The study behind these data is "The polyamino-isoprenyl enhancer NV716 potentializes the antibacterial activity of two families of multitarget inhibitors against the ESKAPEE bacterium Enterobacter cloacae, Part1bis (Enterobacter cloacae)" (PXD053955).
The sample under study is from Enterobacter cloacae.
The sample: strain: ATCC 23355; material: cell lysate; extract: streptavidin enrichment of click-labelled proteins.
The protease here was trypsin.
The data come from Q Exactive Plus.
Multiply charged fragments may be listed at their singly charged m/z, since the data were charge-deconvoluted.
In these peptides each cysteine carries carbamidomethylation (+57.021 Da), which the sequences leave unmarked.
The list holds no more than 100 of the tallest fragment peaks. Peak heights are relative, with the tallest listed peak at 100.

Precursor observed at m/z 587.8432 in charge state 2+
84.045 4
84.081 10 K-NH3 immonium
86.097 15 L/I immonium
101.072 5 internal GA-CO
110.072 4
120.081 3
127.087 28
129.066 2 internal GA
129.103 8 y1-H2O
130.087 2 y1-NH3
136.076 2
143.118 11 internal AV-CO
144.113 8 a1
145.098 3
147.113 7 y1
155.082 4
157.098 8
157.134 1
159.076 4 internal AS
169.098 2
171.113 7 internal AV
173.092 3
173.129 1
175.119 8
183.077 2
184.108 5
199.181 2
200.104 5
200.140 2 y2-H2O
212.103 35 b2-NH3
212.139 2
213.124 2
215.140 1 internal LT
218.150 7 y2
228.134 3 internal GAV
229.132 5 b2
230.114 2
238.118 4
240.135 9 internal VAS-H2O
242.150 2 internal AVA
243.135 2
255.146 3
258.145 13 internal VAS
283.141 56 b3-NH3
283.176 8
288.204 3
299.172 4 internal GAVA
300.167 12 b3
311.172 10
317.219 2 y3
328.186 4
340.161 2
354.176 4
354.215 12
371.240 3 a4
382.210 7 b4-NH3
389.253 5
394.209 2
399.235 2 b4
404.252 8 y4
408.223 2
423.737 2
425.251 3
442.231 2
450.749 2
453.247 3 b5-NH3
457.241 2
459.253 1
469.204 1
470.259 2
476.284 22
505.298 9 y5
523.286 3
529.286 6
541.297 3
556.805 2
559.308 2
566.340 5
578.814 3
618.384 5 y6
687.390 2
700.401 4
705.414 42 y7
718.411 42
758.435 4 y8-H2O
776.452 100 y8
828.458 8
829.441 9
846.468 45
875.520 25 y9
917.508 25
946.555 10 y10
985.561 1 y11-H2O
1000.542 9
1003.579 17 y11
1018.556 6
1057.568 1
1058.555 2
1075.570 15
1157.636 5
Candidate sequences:
1. K[+43.0058]GAVASLTSVAK - 90%
Modifications: carbamylation on K1; Formula: C50H91N15O17; Monoisotopic mass: 1173.6717 Da; Precursor mass error: +0.1 ppm; Intensity explained: 55%; Bonds covered: 11 of 11; Residues the ladder does not order: none